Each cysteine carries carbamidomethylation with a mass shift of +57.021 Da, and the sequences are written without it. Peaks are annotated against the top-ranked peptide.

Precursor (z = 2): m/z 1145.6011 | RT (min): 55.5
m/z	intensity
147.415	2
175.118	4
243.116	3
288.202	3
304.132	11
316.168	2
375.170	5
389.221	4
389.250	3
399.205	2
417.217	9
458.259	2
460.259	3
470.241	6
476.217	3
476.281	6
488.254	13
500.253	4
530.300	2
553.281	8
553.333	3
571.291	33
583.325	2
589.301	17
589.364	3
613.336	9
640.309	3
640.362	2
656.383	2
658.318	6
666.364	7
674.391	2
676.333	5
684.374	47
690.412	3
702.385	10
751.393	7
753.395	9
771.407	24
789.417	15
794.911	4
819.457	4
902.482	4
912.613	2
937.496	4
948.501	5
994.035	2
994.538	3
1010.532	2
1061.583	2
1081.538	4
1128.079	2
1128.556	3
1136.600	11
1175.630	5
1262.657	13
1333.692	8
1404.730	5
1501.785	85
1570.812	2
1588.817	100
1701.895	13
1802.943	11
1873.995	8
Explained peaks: 175.118 is y1 +R | 288.202 is y2 +L | 389.250 is y3 +T | 476.281 is y4 +S | 589.364 is y5 +L | 690.412 is y6 +T | 819.457 is y7 +E | 948.501 is y8 +E | 1061.583 is y9 +I | 1175.630 is y10 +N | 1262.657 is y11 +S | 1333.692 is y12 +A | 1404.730 is y13 +A | 1501.785 is y14 +P | 751.393 is y14²⁺ | 1588.817 is y15 +S | 794.911 is y15²⁺ | 1701.895 is y16 +I | 1802.943 is y17 +T | 1873.995 is y18 +A | 937.496 is y18²⁺ | 994.035 is y19²⁺ +I | 304.132 is b3 +TAM | 417.217 is b4 +I | 488.254 is b5 +A | 589.301 is b6 +T | 702.385 is b7 +I | 789.417 is b8 +S | 1570.812 is y15-H2O | 399.205 is b4-H2O | 470.241 is b5-H2O | 571.291 is b6-H2O | 684.374 is b7-H2O | 771.407 is b8-H2O | 1010.532 is b11-H2O | 389.221 is a4 | 460.259 is a5 | 674.391 is a7 | 1136.600 is p-H2O²⁺ | 316.168 is internal AMI | 994.538 is y19²⁺ 13C
Proposed peptide: TAMIATISPAASNIEETLSTLR
Certainty: firm
Mods: none; Formula: C97H168N26O35S; Matched intensity: 85%; Bonds covered: 19 of 21

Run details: Sample details: run type: standard. These are HCD spectra. The sample consists of synthetic peptides.